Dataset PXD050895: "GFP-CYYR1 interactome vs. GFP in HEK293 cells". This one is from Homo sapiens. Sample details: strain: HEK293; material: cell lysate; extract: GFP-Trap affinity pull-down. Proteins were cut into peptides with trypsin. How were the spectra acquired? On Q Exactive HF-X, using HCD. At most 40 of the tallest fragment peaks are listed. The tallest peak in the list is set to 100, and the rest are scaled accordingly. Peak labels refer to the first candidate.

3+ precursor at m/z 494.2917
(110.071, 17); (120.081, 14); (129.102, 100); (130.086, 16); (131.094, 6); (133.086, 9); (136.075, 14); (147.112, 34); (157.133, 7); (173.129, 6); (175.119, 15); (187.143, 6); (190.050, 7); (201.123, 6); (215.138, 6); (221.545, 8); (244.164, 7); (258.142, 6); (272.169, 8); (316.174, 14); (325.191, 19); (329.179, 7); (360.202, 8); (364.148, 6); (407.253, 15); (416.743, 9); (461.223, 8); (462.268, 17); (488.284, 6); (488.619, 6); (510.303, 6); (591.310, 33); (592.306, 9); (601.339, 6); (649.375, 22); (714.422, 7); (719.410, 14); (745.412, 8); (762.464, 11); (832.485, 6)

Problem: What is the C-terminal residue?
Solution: R, that is, arginine.

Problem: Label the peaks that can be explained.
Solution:
175.119: y_1 +R
462.268: y_4 +SLS
591.310: y_5 +E
719.410: y_6 +K
360.202: y_6²⁺
832.485: y_7 +L
416.743: y_7²⁺
407.253: b_3 +RLH
649.375: b_5 +LE
325.191: b_5²⁺
762.464: b_6 +L
510.303: b_8²⁺ +KE
488.284: precursor-H2O³⁺
488.619: precursor-NH3³⁺
110.071: imm(H)

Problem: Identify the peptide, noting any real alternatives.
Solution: RLHLELKESLSR - 0.99

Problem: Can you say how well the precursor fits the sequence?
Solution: The theoretical m/z is 494.2913, which gives an error of +0.7 ppm.

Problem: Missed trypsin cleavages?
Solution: 2 in total, after R1 and K7.